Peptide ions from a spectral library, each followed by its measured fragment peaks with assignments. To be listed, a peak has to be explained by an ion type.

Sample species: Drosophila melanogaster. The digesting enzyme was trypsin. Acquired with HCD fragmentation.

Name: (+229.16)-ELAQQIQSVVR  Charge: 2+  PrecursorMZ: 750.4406
m/z 101.071, abundance 19, annotation immonium Q
m/z 158.093, abundance 18, annotation y1-NH3
m/z 175.119, abundance 49, annotation y1
m/z 230.170, abundance 100, annotation whole tag
m/z 328.161, abundance 14, annotation int. AQQ
m/z 331.218, abundance 42, annotation a1
m/z 359.213, abundance 46, annotation b1
m/z 472.297, abundance 27, annotation b2
m/z 543.334, abundance 25, annotation b3
m/z 671.393, abundance 23, annotation b4
m/z 701.430, abundance 14, annotation y6
m/z 799.453, abundance 24, annotation b5
m/z 1028.583, abundance 13, annotation y9
Reliability: 0.99

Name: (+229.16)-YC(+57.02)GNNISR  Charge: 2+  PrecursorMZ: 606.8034
m/z 112.087, abundance 13, annotation immonium R-NH3
m/z 133.043, abundance 17, annotation immonium C(cam)
m/z 136.076, abundance 16, annotation immonium Y
m/z 158.093, abundance 37, annotation y1-NH3
m/z 172.072, abundance 6, annotation int. GN
m/z 175.119, abundance 78, annotation y1
m/z 229.093, abundance 16, annotation int. NN
m/z 230.170, abundance 100, annotation whole tag
m/z 245.124, abundance 19, annotation y2-NH3
m/z 262.151, abundance 15, annotation y2
m/z 286.115, abundance 8, annotation int. GNN
m/z 332.102, abundance 20, annotation int. C(+57.02)GN
m/z 365.239, abundance 20, annotation a1
m/z 393.234, abundance 25, annotation b1
m/z 446.145, abundance 16, annotation int. C(+57.02)GNN
m/z 472.251, abundance 10, annotation y4-NH3
m/z 525.270, abundance 12, annotation a2
m/z 553.264, abundance 19, annotation b2
m/z 586.293, abundance 7, annotation y5-NH3
m/z 610.285, abundance 9, annotation b3
m/z 660.342, abundance 16, annotation y6
m/z 696.335, abundance 12, annotation a4
m/z 724.329, abundance 43, annotation b4
m/z 802.361, abundance 7, annotation y7-H2O
m/z 810.376, abundance 17, annotation a5
m/z 820.372, abundance 15, annotation y7
m/z 838.371, abundance 46, annotation b5
Reliability: 0.99